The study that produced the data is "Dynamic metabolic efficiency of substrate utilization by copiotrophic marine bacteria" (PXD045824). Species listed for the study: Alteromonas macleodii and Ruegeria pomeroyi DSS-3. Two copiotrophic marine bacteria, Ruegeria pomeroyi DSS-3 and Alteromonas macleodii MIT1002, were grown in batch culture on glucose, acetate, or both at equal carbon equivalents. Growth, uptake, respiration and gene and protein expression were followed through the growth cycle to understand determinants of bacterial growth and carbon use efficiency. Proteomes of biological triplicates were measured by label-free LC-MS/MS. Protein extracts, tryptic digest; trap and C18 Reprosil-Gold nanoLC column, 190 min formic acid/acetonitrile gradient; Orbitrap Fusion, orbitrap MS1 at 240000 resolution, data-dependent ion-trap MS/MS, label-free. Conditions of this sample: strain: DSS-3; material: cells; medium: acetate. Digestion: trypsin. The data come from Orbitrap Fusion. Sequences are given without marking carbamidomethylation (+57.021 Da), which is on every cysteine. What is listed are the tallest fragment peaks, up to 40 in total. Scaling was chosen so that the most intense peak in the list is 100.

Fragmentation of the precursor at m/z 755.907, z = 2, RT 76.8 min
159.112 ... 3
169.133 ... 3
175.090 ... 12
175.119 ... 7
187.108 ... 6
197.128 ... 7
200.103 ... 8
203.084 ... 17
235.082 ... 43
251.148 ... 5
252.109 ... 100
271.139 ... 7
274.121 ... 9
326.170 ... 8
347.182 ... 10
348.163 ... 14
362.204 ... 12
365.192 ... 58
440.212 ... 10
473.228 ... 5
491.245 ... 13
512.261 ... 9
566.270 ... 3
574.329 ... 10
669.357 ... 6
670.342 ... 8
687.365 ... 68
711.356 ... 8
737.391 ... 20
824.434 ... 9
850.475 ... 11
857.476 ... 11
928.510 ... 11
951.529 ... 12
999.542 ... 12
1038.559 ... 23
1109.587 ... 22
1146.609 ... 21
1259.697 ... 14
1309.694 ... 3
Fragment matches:
362.20: y(3) +NTK
491.25: y(4) +E
687.37: y(6) +PV
857.48: y(8) +GI
928.51: y(9) +A
999.54: y(10) +A
1146.61: y(11) +F
1259.70: y(12) +L
252.11: b(2) +NH
365.19: b(3) +L
512.26: b(4) +F
711.36: b(7) +AAG
824.43: b(8) +I
669.36: y(6)-H2O
670.34: y(6)-NH3
235.08: b(2)-NH3
347.18: b(3)-H2O
348.16: b(3)-NH3
566.27: b(5)-NH3
169.13: int. PV-CO
197.13: int. PV
200.10: int. AAG
251.15: int. HL
326.17: int. PVE
440.21: int. PVEN
Best hit: NHLFAAGIPVENTK
Confidence: 99%
PTMs: none
Chemical formula: C68H107N19O20
Calculated mass: 1509.7940 Da
Share of listed intensity explained: 74%
Source protein: Gamma-glutamylisopropylamide synthetase, putative (SPO2607, Q5LQ88)
Location: 188-201
Organism: Ruegeria pomeroyi
Measured neutral mass: 1509.799 Da